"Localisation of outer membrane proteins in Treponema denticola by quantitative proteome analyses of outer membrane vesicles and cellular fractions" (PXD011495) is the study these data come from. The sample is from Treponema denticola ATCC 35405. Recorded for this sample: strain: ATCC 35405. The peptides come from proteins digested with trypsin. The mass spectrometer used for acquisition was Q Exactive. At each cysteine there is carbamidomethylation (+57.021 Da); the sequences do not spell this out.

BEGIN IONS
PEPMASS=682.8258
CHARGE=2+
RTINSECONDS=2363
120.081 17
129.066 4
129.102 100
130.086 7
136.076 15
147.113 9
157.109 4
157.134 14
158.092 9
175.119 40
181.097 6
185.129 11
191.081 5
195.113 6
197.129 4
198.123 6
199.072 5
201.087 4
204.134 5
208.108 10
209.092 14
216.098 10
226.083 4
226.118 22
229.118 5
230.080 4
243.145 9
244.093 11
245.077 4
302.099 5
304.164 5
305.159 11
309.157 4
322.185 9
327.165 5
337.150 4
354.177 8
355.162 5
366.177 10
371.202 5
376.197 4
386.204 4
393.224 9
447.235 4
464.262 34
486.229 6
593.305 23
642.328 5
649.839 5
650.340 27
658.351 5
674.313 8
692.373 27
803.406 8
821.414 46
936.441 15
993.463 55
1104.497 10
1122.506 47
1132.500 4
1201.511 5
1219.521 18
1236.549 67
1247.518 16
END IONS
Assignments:
120.081	imm. F
157.109	y1-H2O
158.092	y1-NH3
175.119	y1
201.087	internal-EA
216.098	internal-NE-CO
226.083	internal-NE-H2O
226.118	b2-NH3
229.118	internal-EV
243.145	b2
244.093	internal-NE
245.077	internal-DE
302.099	internal-EGD
305.159	y2-NH3
322.185	y2
354.177	b3-H2O
355.162	b3-NH3
376.197	y3-NH3
393.224	y3
447.235	y4-NH3
464.262	y4
593.305	y5
674.313	precursor-NH3++
692.373	y6
803.406	y7-H2O
821.414	y7
936.441	y8
993.463	y9
1104.497	y10-H2O
1122.506	y10
1219.521	y11-NH3
1236.549	y11
Interpretation: KNEGDEVEAAFR
Match probability: 99%
Other contenders: none
Modifications: none | Formula: C57H89N17O22 | Theoretical neutral mass: 1363.6368 Da | Error: +0.2 ppm | Share of listed intensity explained: 62% | Cleavages seen: 11 of 11 | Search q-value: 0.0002 | Protein: GMP synthase [glutamine-hydrolyzing] (guaA, Q73LZ4) | Neutral mass: 1363.637 Da | Stretches of unproven order: none